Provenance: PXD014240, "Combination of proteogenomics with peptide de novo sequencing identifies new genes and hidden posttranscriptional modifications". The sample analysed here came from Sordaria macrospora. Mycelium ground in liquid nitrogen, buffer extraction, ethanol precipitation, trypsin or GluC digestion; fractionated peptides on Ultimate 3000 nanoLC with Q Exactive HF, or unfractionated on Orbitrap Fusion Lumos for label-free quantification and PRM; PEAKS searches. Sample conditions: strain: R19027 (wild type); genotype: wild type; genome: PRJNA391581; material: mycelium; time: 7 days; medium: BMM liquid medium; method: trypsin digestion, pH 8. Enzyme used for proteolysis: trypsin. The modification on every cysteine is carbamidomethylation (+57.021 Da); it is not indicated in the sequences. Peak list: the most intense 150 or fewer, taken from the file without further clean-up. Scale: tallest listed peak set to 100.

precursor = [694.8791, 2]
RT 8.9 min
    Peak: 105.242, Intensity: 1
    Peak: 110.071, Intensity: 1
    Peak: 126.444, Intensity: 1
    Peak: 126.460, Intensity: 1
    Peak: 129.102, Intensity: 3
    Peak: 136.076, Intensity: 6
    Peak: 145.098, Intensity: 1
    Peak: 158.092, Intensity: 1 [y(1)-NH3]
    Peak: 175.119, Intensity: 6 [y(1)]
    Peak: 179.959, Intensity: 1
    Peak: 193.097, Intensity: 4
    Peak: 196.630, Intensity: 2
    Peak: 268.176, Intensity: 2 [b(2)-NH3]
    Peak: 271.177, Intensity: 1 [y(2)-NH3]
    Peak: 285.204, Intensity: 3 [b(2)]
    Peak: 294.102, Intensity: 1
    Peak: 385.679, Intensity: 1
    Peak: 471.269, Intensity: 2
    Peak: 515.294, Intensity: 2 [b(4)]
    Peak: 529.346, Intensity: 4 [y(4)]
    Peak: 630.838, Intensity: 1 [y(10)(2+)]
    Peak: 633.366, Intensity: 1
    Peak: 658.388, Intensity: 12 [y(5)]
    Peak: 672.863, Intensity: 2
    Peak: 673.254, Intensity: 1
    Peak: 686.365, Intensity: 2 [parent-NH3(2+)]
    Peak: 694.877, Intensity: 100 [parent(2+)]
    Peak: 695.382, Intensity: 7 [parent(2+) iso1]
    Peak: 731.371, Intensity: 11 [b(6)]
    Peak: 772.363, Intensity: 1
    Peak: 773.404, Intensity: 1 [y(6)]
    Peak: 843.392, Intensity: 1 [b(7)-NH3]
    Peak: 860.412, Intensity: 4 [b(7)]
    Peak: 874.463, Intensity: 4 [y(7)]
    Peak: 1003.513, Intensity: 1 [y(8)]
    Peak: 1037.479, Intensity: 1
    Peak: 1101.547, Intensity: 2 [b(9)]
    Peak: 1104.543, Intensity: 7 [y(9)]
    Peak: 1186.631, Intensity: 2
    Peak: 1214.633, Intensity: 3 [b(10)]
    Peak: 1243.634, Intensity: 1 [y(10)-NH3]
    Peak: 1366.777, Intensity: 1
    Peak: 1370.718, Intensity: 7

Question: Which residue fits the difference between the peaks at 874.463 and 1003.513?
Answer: Measured gap 129.050 versus residue mass 129.043: a match to glutamate (E).

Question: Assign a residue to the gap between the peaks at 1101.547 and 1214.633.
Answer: A gap of 113.086 fits leucine or isoleucine (L/I), residue mass 113.084.

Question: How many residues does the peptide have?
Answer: 11 residues in total.

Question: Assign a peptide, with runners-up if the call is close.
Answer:
  KRTETDELQIR 0.99

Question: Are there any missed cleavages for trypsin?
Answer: 2, C-terminal to K1 and R2.

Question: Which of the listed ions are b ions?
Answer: b2, b4, b6, b7, b9 and b10.

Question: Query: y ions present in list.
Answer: y1, y4, y5, y6, y7, y8, y9 and y10.